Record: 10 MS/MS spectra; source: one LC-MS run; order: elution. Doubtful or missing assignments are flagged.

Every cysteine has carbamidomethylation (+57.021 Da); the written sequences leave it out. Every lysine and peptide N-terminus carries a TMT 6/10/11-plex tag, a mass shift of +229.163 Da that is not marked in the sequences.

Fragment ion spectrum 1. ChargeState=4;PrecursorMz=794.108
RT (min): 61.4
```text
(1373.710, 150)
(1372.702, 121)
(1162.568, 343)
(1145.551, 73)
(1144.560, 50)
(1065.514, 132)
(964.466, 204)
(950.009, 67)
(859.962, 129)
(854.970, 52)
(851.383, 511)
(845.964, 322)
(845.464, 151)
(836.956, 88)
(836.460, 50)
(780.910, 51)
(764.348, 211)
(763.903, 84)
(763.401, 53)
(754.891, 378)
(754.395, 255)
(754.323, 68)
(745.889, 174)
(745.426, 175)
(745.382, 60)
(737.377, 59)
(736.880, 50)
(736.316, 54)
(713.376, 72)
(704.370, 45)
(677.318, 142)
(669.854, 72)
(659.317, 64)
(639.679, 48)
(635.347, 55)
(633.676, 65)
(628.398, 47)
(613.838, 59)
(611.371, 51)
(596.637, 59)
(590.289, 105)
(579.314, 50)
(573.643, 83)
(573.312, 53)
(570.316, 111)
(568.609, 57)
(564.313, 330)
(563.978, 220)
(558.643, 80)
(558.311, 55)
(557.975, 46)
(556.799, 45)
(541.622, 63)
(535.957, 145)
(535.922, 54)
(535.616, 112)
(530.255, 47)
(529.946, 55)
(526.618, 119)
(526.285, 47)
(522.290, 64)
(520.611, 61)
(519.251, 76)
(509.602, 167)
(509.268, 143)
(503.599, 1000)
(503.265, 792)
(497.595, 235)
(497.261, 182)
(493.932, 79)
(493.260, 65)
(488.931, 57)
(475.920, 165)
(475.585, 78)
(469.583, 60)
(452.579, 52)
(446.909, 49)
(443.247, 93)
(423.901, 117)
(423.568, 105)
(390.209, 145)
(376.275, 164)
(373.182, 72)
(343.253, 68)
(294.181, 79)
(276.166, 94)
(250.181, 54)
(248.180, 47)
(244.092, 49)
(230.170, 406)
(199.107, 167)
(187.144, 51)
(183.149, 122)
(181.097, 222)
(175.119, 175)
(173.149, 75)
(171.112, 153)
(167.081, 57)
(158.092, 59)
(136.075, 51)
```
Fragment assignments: 175.12 -> y1 +R | 276.17 -> y2 +T | 390.21 -> y3 +N | 519.25 -> y4 +E | 590.29 -> y5 +A | 677.32 -> y6 +S | 764.35 -> y7 +S | 851.38 -> y8 +S | 964.47 -> y9 +I | 1065.51 -> y10 +T | 1162.57 -> y11 +P | 1372.70 -> y13 +PL | 343.25 -> b1 +L | 250.18 -> b2 2+ +R | 628.40 -> b3 +E | 522.29 -> b7 2+ | 158.09 -> y1-NH3 | 373.18 -> y3-NH3 | 1144.56 -> y11-H2O | 1145.55 -> y11-NH3 | 611.37 -> b3-NH3 | 556.80 -> b8-H3PO4 2+ | 230.17 -> intact tag | 1373.71 -> y13 M+1
Candidate: LREQGTES[Phospho]RSS[Phospho]T[Phospho]PLPTISSSAENTR
Reliability: outside chance, 30%
Competing matches: LREQGTES[Phospho]RS[Phospho]ST[Phospho]PLPTISSSAENTR (outside chance, 20%); LREQGTES[Phospho]RS[Phospho]S[Phospho]TPLPTISSSAENTR (outside chance, 10%); LREQGT[Phospho]ESRSS[Phospho]T[Phospho]PLPTISSSAENTR (outside chance, 10%)
Too few site-determining ions to place the modification firmly.

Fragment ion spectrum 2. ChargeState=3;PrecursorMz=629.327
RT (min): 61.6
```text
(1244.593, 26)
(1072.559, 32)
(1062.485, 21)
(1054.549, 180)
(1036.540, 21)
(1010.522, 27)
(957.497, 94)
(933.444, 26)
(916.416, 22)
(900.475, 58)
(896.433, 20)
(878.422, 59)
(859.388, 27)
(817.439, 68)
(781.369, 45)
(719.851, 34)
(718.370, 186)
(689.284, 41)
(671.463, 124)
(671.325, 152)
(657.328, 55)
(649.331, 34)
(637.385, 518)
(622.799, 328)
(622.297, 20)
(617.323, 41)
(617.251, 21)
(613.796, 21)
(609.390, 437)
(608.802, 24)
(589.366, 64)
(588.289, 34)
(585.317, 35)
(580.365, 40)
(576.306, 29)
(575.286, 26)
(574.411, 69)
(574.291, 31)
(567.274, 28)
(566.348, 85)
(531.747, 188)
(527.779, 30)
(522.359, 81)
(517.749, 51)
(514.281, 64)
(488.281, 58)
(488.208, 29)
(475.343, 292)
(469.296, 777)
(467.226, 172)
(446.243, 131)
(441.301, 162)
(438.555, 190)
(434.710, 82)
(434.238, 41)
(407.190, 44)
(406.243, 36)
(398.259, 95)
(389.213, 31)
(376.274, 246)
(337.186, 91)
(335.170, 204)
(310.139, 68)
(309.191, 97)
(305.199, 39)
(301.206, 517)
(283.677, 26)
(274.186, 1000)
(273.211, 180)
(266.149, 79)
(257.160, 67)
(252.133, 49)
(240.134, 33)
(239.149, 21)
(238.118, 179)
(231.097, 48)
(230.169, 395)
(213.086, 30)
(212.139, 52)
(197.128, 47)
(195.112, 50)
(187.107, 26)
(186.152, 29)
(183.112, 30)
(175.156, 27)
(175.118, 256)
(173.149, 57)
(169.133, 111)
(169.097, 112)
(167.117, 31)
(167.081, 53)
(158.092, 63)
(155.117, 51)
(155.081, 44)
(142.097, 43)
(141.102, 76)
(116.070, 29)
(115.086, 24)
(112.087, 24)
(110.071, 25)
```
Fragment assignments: 175.12 -> y1 +R | 274.19 -> y2 +V | 389.21 -> y3 +D | 195.11 -> y3 2+ | 488.28 -> y4 +V | 617.32 -> y5 +Q[Deamidated] | 301.21 -> b1 +A | 398.26 -> b2 +P | 469.30 -> b3 +A | 566.35 -> b4 +P | 637.39 -> b5 +A | 158.09 -> y1-NH3 | 257.16 -> y2-NH3 | 900.48 -> y8-H3PO4 | 957.50 -> y9-H3PO4 | 1054.55 -> y10-H3PO4 | 527.78 -> y10-H3PO4 2+ | 576.31 -> y11-H3PO4 2+ | 273.21 -> a1 | 441.30 -> a3 | 609.39 -> a5 | 141.10 -> PA-CO internal | 155.08 -> PG internal | 169.10 -> PA internal | 240.13 -> APA internal | 252.13 -> PPG internal | 266.15 -> PAP internal | 337.19 -> PAPA internal | 434.24 -> PAPAP internal | 112.09 -> imm(R-NH3) | 230.17 -> intact tag
Candidate: APAPAPPGTVT[Phospho]Q[Deamidated]VDVR
Reliability: probable, 90%
Mods: phosphorylation on T11 and deamidation on Q12
Source protein: Epidermal growth factor receptor kinase substrate 8 (EPS8, Q12929)
Residues the ladder does not order: P6-T11

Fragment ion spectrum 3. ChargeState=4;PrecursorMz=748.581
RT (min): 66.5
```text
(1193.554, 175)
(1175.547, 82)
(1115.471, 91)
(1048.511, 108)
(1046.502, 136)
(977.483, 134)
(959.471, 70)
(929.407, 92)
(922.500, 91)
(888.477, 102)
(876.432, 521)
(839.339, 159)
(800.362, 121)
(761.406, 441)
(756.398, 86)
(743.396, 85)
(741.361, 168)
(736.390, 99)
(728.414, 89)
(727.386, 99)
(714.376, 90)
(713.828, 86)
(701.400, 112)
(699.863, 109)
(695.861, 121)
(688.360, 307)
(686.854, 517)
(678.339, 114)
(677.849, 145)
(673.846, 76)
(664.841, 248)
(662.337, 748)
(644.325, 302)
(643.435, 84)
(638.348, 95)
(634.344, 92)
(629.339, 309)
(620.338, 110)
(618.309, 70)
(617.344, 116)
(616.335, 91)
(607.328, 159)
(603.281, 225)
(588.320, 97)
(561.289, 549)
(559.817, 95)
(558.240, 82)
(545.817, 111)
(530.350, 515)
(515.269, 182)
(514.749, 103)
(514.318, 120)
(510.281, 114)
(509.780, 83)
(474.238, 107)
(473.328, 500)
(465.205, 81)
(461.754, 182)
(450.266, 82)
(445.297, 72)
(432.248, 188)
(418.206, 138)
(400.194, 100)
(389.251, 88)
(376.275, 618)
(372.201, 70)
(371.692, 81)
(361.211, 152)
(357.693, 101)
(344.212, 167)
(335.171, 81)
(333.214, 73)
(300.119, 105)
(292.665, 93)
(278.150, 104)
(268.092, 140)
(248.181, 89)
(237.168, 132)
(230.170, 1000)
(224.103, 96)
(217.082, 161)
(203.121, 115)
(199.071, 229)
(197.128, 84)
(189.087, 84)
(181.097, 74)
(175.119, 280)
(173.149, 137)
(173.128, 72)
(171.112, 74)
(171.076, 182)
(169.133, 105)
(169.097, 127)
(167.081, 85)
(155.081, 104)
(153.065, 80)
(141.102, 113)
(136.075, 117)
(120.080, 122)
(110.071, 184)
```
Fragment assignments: 376.28 -> y1 +K | 1115.47 -> y17 2+ | 361.21 -> b1 +M | 432.25 -> b2 +A | 561.29 -> b3 +E | 662.34 -> b4 +T | 761.41 -> b5 +V | 876.43 -> b6 +D | 977.48 -> b7 +T | 1193.55 -> b9 +SE | 445.30 -> y2-H3PO4 | 644.33 -> b4-H2O | 743.40 -> b5-H2O | 959.47 -> b7-H2O | 1046.50 -> b8-H2O | 1175.55 -> b9-H2O | 333.21 -> a1 | 634.34 -> a4 | 230.17 -> intact tag
Candidate: MAETVDTSEMVNGATEQRTS[Phospho]S[Phospho]K as its M+1 isotope
Reliability: outside chance, 25%
Competing matches: MAETVDTSEMVNGATEQRT[Phospho]SS[Phospho]K as its M+1 isotope (outside chance, 20%); MAETVDTSEMVNGATEQRT[Phospho]S[Phospho]SK as its M+1 isotope (outside chance, 15%); MAETVDTSEMVNGAT[Phospho]EQRTSS[Phospho]K as its M+1 isotope (outside chance, 10%)
Too few site-determining ions to place the modification firmly.

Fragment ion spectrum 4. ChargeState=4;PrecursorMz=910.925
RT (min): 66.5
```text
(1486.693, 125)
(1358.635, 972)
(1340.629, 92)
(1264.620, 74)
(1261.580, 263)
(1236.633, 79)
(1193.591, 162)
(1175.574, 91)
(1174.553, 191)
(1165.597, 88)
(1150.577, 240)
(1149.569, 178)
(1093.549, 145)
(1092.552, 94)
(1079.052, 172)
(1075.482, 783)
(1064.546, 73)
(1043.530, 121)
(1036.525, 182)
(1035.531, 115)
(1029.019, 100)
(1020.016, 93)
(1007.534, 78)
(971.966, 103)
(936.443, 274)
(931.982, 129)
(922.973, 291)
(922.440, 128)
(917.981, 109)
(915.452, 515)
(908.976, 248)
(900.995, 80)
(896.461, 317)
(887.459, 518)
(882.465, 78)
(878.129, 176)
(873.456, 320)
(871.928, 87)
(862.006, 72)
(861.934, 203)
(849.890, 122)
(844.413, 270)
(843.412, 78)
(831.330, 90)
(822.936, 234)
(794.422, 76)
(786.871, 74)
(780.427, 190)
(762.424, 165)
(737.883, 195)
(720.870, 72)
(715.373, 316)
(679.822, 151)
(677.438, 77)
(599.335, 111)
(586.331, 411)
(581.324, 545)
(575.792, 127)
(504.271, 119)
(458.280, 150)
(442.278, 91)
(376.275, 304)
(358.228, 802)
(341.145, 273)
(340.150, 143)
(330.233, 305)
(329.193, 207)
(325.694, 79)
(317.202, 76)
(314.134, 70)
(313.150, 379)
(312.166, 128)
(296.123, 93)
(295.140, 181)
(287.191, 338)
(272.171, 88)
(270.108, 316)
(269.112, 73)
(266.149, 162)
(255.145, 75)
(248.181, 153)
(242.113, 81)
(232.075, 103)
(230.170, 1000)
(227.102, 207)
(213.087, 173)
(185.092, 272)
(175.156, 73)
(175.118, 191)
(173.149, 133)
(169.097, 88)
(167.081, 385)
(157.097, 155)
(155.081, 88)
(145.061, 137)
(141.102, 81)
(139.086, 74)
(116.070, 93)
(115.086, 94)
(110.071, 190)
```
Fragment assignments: 175.12 -> y1 +R | 272.17 -> y2 +P | 329.19 -> y3 +G | 442.28 -> y4 +L | 586.33 -> y6 +GS | 715.37 -> y7 +E | 844.41 -> y8 +E | 915.45 -> y9 +A | 1075.48 -> y10 +C | 1174.55 -> y11 +V | 1261.58 -> y12 +S | 1358.64 -> y13 +P | 679.82 -> y13 2+ | 1486.69 -> y15 +GA | 849.89 -> y17 2+ +PN[Deamidated] | 287.19 -> b1 +G | 358.23 -> b2 +A | 786.87 -> b14 2+ | 843.41 -> b15 2+ +L | 871.93 -> b16 2+ +G | 936.44 -> b17 2+ +E | 971.97 -> b18 2+ +A | 255.15 -> y2-NH3 | 312.17 -> y3-NH3 | 1340.63 -> y13-H2O | 581.32 -> b5-H3PO4 | 1036.53 -> b9-H3PO4 | 737.88 -> b14-H3PO4 2+ | 794.42 -> b15-H3PO4 2+ | 822.94 -> b16-H3PO4 2+ | 887.46 -> b17-H3PO4 2+ | 922.97 -> b18-H3PO4 2+ | 1029.02 -> b20-H3PO4 2+ | 330.23 -> a2 | 141.10 -> AP-CO internal | 145.06 -> GS internal | 155.08 -> PG internal | 157.10 -> PS-CO internal | 167.08 -> PS-H2O internal | 169.10 -> AP internal | 185.09 -> PS internal | 213.09 -> PN[Deamidated] internal | 232.08 -> CA internal | 270.11 -> PN[Deamidated]G internal | 313.15 -> GAPS internal | 341.15 -> APN[Deamidated]G internal | 230.17 -> intact tag
Candidate: GAPGS[Phospho]PTQERPAGGLGEAPN[Deamidated]GAPSVCAEEGSLGPR
Reliability: favoured, 75%
Competing matches: GAPGS[Phospho]PTQERPAGGLGEAPNGAPSVCAEEGSLGPR as its M+1 isotope (outside chance, 5%); GAPGSPT[Phospho]QERPAGGLGEAPNGAPSVCAEEGSLGPR as its M+1 isotope (outside chance, 5%)
Source protein: Beta/gamma crystallin domain-containing protein 1 (CRYBG1, Q9Y4K1)

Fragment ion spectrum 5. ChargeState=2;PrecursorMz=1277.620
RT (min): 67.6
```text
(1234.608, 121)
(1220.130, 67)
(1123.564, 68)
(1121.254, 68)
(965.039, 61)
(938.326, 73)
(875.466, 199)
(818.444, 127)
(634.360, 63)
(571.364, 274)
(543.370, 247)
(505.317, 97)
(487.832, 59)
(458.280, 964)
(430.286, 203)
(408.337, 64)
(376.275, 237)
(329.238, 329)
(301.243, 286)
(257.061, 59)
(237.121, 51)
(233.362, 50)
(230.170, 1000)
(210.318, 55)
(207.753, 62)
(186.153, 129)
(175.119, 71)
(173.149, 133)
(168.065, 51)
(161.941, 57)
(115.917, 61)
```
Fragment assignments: 376.28 -> y1 +K | 505.32 -> y2 +E | 634.36 -> y3 +E | 818.44 -> y5 +PS | 875.47 -> y6 +G | 1234.61 -> y10 | 329.24 -> b1 +V | 458.28 -> b2 +E | 571.36 -> b3 +L | 301.24 -> a1 | 430.29 -> a2 | 543.37 -> a3 | 230.17 -> intact tag
Candidate: VELPS[Phospho]EEQVSGSQGPSEEK
Reliability: secure, 98%
Mods: phosphorylation on S5
Source protein: A-kinase anchor protein 12 (AKAP12, Q02952)
Residues the ladder does not order: P4-V9, S10-Q13, P15-S16

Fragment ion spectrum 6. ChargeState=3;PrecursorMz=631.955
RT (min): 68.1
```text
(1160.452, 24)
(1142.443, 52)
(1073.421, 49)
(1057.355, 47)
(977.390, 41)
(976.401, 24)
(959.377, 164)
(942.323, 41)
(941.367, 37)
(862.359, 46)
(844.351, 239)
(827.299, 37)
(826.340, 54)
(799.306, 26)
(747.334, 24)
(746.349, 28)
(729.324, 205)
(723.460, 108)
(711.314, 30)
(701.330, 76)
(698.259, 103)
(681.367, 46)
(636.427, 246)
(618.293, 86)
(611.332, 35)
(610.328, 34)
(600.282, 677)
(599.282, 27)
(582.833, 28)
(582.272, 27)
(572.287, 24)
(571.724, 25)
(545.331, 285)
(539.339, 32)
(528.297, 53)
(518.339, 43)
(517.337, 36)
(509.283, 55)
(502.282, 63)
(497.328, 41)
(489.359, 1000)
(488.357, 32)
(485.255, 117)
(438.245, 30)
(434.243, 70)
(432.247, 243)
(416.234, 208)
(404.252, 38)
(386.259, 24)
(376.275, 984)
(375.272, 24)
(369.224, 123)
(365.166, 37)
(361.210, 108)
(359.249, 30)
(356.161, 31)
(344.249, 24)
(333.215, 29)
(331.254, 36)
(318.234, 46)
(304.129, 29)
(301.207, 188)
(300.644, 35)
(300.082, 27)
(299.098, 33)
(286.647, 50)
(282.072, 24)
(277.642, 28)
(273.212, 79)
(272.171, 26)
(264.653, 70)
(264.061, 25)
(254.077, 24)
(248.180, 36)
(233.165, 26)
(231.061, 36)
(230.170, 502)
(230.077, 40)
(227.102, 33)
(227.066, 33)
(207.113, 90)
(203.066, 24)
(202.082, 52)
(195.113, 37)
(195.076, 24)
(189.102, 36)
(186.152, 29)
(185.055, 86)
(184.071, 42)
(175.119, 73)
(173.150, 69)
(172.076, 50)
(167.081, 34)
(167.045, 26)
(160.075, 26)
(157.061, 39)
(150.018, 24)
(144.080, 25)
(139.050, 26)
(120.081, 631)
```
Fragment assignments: 376.28 -> y1 +K | 489.36 -> y2 +L | 636.43 -> y3 +F | 723.46 -> y4 +S | 301.21 -> b1 +A | 416.23 -> b2 +D | 698.26 -> b4 +S[Phospho]D | 827.30 -> b5 +E | 942.32 -> b6 +D | 1057.36 -> b7 +D | 359.25 -> y1-NH3 | 485.26 -> b3-H3PO4 | 600.28 -> b4-H3PO4 | 729.32 -> b5-H3PO4 | 844.35 -> b6-H3PO4 | 959.38 -> b7-H3PO4 | 1073.42 -> b8-H3PO4 | 1160.45 -> b9-H3PO4 | 273.21 -> a1 | 799.31 -> a5 | 184.07 -> NS-H2O internal | 202.08 -> NS internal | 203.07 -> DD-CO internal | 230.08 -> DN internal | 231.06 -> DD internal | 120.08 -> imm(F) | 230.17 -> intact tag
Candidate: ADS[Phospho]DEDDNSFLK
Reliability: secure, 99%
Mods: phosphorylation on S3
Source protein: LIM domain and actin-binding protein 1 (LIMA1, Q9UHB6)
Specificity: one end was not made by the enzyme
Residues the ladder does not order: S3-D4

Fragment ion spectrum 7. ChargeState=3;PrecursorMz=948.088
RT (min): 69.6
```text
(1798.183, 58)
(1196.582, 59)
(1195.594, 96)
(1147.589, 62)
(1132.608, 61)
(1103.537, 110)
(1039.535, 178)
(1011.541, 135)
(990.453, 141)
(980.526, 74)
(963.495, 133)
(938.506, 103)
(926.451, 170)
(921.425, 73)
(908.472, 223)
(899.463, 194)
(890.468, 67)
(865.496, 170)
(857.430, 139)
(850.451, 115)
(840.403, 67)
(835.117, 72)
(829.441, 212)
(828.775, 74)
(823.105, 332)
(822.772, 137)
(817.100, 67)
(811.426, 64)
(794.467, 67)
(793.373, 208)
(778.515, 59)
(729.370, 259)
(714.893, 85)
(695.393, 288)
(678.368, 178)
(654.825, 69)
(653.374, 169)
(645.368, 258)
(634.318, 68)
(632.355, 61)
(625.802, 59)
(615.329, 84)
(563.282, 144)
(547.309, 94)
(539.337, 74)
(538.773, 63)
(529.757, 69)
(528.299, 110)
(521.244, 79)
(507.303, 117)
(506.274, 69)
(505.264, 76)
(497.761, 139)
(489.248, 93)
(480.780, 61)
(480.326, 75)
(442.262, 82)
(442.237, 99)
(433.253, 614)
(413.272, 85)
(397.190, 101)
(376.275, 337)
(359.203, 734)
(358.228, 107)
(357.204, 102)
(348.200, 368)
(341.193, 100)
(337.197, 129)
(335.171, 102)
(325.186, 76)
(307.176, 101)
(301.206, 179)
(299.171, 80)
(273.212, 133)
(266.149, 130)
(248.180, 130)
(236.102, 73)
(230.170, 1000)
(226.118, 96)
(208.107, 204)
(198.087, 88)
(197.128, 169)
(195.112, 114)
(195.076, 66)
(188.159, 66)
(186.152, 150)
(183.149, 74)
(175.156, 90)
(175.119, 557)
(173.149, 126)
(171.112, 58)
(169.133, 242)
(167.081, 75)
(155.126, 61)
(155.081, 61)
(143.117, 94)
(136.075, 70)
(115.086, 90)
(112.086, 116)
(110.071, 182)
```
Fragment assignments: 175.12 -> y1 +R | 359.20 -> y3 +PS | 793.37 -> y6 +PRT[Phospho] | 397.19 -> y6 2+ | 921.43 -> y16 2+ | 301.21 -> b1 +A | 358.23 -> b2 +G | 505.26 -> b3 +M[Oxidation] | 341.19 -> y3-H2O | 442.24 -> y4-H3PO4 | 695.39 -> y6-H3PO4 | 348.20 -> y6-H3PO4 2+ | 794.47 -> y7-H3PO4 | 865.50 -> y8-H3PO4 | 433.25 -> y8-H3PO4 2+ | 980.53 -> y9-H3PO4 | 547.31 -> y10-H3PO4 2+ | 645.37 -> y12-H3PO4 2+ | 990.45 -> b8-H3PO4 | 1103.54 -> b9-H3PO4 | 273.21 -> a1 | 112.09 -> imm(R-NH3) | 230.17 -> intact tag
Candidate: AGM[Oxidation]S[Phospho]SNQSISS[Phospho]PVLDAVPRT[Phospho]PSR
Reliability: outside chance, 30%
Competing matches: AGM[Oxidation]SS[Phospho]NQSISS[Phospho]PVLDAVPRT[Phospho]PSR (outside chance, 20%); AGM[Oxidation]SSNQS[Phospho]ISS[Phospho]PVLDAVPRT[Phospho]PSR (outside chance, 20%); AGM[Oxidation]SSNQSIS[Phospho]S[Phospho]PVLDAVPRT[Phospho]PSR (outside chance, 15%)
Too few site-determining ions to place the modification firmly.

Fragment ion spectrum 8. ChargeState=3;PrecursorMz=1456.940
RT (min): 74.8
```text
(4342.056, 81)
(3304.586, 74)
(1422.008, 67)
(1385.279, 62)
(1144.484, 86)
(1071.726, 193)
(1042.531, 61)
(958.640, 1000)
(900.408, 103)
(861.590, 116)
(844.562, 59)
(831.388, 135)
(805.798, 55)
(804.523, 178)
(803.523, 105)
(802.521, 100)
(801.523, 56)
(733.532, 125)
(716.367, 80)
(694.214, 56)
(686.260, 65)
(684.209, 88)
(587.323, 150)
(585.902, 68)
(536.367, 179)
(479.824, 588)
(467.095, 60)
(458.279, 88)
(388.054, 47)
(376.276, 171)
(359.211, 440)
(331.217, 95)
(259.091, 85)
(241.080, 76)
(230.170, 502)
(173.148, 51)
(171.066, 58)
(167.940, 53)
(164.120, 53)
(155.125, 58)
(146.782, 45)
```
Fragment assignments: 376.28 -> y1 +K | 733.53 -> y2 +K | 861.59 -> y3 +Q | 958.64 -> y4 +P | 479.82 -> y4 2+ | 1071.73 -> y5 +I | 536.37 -> y5 2+ | 585.90 -> y6 2+ +V | 359.21 -> b1 +E | 458.28 -> b2 +V | 587.32 -> b3 +E | 716.37 -> b4 +E | 831.39 -> b5 +D | 844.56 -> y3-NH3 | 900.41 -> b6-H3PO4 | 1144.48 -> b8-H3PO4 | 331.22 -> a1 | 241.08 -> EE-H2O internal | 259.09 -> EE internal | 230.17 -> intact tag
Candidate: EVEEDS[Phospho]EDEEMS[Phospho]EDEEDDS[Phospho]SGEEVVIPQKK
Reliability: outside chance, 35%
Competing matches: EVEEDS[Phospho]EDEEMS[Phospho]EDEEDDSS[Phospho]GEEVVIPQKK (outside chance, 30%); EVEEDS[Phospho]EDEEMSEDEEDDS[Phospho]S[Phospho]GEEVVIPQKK (outside chance, 25%)
Too few site-determining ions to place the modification firmly.
Source protein: Nucleolin (NCL, P19338)

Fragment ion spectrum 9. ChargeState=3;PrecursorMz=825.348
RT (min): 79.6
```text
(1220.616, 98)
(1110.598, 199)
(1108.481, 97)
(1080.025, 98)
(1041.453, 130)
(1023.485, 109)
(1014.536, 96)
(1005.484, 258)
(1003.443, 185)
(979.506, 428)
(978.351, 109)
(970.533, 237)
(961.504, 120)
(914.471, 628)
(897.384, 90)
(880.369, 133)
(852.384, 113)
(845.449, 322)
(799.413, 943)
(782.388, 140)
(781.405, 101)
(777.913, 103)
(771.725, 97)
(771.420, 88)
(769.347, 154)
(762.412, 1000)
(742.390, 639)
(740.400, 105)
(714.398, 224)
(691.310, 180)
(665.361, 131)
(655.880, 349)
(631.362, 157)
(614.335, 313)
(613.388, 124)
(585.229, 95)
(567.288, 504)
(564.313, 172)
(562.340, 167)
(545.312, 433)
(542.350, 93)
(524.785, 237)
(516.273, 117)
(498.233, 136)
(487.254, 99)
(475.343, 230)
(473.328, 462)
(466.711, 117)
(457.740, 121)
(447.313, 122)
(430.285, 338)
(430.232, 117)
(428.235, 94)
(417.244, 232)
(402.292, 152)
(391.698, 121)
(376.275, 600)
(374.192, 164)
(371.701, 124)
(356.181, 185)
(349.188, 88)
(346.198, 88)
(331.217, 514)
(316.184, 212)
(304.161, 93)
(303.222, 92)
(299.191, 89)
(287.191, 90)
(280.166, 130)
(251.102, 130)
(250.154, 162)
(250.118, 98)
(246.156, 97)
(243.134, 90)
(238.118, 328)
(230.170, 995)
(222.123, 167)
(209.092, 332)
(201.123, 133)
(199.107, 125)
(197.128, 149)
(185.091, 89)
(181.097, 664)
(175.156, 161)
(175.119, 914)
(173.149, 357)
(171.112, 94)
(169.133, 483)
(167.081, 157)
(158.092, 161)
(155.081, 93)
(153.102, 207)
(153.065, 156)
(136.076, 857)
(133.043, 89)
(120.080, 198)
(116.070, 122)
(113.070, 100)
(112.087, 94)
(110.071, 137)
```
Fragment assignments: 175.12 -> y1 +R | 304.16 -> y2 +E | 417.24 -> y3 +L | 564.31 -> y4 +F | 665.36 -> y5 +T | 762.41 -> y6 +P | 331.22 -> b1 +T | 430.29 -> b2 +V | 545.31 -> b3 +D | 897.38 -> b6 +S[Phospho]QG | 158.09 -> y1-NH3 | 845.45 -> y7-H3PO4 | 1005.48 -> y8-H3PO4 | 614.34 -> b4-H3PO4 | 742.39 -> b5-H3PO4 | 799.41 -> b6-H3PO4 | 880.37 -> b6-NH3 | 303.22 -> a1 | 402.29 -> a2 | 112.09 -> imm(R-NH3) | 120.08 -> imm(F) | 133.04 -> imm(C(cam)) | 230.17 -> intact tag
Candidate: TVDS[Phospho]QGPT[Phospho]PVCT[Phospho]PTFLER
Reliability: secure, 98%
Mods: phosphorylation on S4, phosphorylation on T8 and phosphorylation on T12
Source protein: MKI67 FHA domain-interacting nucleolar phosphoprotein (NIFK, Q9BYG3)
Residues the ladder does not order: S4-G6, P7-T12

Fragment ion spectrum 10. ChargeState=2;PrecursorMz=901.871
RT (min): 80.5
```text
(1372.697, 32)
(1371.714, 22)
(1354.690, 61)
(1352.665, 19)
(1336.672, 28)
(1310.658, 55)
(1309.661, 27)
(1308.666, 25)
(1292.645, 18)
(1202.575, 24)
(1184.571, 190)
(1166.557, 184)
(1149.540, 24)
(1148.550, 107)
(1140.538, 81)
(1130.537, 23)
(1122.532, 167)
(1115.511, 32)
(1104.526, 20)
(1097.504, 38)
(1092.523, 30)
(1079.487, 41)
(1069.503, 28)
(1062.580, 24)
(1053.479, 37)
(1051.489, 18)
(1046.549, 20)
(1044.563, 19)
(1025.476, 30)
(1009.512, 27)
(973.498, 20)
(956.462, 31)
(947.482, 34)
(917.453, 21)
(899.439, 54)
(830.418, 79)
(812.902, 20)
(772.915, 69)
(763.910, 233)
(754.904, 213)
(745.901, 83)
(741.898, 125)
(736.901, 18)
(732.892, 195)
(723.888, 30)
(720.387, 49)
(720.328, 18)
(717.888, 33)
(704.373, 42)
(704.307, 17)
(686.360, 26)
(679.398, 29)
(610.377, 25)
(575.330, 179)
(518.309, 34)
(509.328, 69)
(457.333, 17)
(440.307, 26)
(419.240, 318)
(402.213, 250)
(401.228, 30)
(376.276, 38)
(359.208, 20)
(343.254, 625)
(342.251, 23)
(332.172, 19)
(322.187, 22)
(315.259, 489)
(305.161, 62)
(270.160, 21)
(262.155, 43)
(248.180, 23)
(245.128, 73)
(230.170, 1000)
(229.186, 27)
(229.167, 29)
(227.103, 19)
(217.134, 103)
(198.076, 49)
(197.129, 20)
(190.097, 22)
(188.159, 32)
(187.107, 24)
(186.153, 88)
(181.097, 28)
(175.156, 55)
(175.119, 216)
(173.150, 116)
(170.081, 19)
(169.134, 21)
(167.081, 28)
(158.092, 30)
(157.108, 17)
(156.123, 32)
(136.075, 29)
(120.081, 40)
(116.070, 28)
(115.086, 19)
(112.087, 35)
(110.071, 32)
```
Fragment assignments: 175.12 -> y1 +R | 322.19 -> y2 +F | 419.24 -> y3 +P | 518.31 -> y4 +V | 575.33 -> y5 +G | 704.37 -> y6 +E | 343.25 -> b1 +L | 440.31 -> b2 +P | 157.11 -> y1-H2O | 158.09 -> y1-NH3 | 305.16 -> y2-NH3 | 401.23 -> y3-H2O | 402.21 -> y3-NH3 | 686.36 -> y6-H2O | 830.42 -> y8-H3PO4 | 509.33 -> b3-H3PO4 | 610.38 -> b4-H3PO4 | 315.26 -> a1 | 112.09 -> imm(R-NH3) | 120.08 -> imm(F) | 230.17 -> intact tag
Candidate: LPS[Phospho]TS[Phospho]GS[Phospho]EGVPFR
Reliability: favoured, 70%
Competing matches: LPS[Phospho]T[Phospho]SGS[Phospho]EGVPFR (outside chance, 20%); LPST[Phospho]S[Phospho]GS[Phospho]EGVPFR (outside chance, 5%)
Too few site-determining ions to place the modification firmly.
Source protein: Ephrin type-A receptor 2 (EPHA2, P29317)

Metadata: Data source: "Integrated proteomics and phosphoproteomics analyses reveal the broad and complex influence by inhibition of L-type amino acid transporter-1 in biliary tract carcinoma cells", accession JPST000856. The sample analysed here came from Homo sapiens. Experimental condition: strain: HuCCT1; material: biliary tract cancer cells; extract: IMAC phosphopeptide enrichment. The proteins were cleaved with trypsin. Analysis was carried out on Q Exactive.